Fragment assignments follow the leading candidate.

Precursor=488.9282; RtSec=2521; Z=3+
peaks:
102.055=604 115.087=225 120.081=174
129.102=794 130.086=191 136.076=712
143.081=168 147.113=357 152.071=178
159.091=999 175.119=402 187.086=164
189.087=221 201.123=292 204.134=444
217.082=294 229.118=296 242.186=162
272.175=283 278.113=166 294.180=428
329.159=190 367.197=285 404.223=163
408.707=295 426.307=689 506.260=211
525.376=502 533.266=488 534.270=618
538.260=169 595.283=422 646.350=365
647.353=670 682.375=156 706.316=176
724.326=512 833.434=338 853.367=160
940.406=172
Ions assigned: 147.113 -> y1 +K | 204.134 -> y2 +G | 367.197 -> y3 +Y | 595.283 -> y5 +NN | 724.326 -> y6 +E | 853.367 -> y7 +E | 940.406 -> y8 +S | 242.186 -> b2 +KL | 426.307 -> b4 +LA | 525.376 -> b5 +V | 129.102 -> y1-H2O | 130.086 -> y1-NH3 | 706.316 -> y6-H2O | 102.055 -> imm. E | 136.076 -> imm. Y
Assignment: KLLAVSEENNYGK, confident
Monoisotopic mass: 1463.7620 Da
Error: +0.5 ppm
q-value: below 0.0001
Neutral mass: 1463.763 Da

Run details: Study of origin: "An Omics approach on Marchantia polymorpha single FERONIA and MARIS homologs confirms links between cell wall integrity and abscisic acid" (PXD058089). This one is from Marchantia polymorpha. Enzyme: trypsin. Acquisition: HCD on Q Exactive Plus.